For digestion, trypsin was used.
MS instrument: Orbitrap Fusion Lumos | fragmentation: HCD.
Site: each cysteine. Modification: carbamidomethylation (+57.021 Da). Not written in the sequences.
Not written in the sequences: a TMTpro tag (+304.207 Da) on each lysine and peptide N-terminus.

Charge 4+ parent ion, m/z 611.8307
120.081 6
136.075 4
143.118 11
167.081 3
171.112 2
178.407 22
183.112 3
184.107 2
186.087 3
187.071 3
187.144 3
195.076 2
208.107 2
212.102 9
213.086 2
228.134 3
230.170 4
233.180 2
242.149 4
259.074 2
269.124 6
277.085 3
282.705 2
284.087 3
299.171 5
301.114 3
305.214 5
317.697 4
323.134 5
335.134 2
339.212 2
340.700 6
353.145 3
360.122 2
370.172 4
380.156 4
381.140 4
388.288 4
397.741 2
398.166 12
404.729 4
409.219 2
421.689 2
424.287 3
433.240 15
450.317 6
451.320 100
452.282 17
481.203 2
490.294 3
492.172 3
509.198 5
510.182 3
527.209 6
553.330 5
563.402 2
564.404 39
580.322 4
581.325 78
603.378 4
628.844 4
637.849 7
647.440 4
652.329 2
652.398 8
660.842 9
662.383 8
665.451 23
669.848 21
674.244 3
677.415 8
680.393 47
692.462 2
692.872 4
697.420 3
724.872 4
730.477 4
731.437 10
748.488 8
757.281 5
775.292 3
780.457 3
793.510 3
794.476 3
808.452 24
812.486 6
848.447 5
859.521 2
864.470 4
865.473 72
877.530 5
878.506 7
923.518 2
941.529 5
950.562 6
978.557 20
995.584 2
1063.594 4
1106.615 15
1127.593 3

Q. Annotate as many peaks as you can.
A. y1 (451.320) | y2 (564.404) | y2(2+) (282.705) | y3 (665.451) | y4 (812.486) | y5 (941.529) | y7 (1127.593) | y9(2+) (669.848) | b1 (452.282) | b2 (581.325) | b3 (680.393) | b4 (808.452) | b5 (865.473) | b6 (978.557) | b7 (1106.615) | y3-18 (647.440) | y4-64 (748.488) | y4-18 (794.476) | y4-18(2+) (397.741) | y5-64 (877.530) | y5-18 (923.518) | y7-64 (1063.594) | y9-64(2+) (637.849) | y9-18(2+) (660.842) | y10-18(2+) (724.872) | b3-18 (662.383) | b5-17 (848.447) | a1 (424.287) | a2 (553.330) | a3 (652.398) | a4 (780.457) | a6 (950.562) | internal GL-28 (143.118) | internal GL (171.112) | internal PN-28 (184.107) | internal QG (186.087) | internal GE (187.071) | internal PN (212.102) | internal VQ (228.134) | internal LQ (242.149) | internal EM[Oxidation]-18 (259.074) | internal PNG (269.124) | internal EM[Oxidation] (277.085) | internal QGL (299.171) | internal NGE (301.114) | internal PNGE (398.166) | internal PNGEE (527.209) | internal PNGEEM[Oxidation] (674.244) | imm(F) (120.081) | intact tag (305.214)

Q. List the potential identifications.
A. FEVQGLQPNGEEM[Oxidation]TLK (very strong)

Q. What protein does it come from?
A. Ubiquitin-like modifier-activating enzyme 1 (UBA1, P22314), residues 958 to 973.

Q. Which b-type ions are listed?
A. b1, b2, b3, b4, b5, b6 and b7.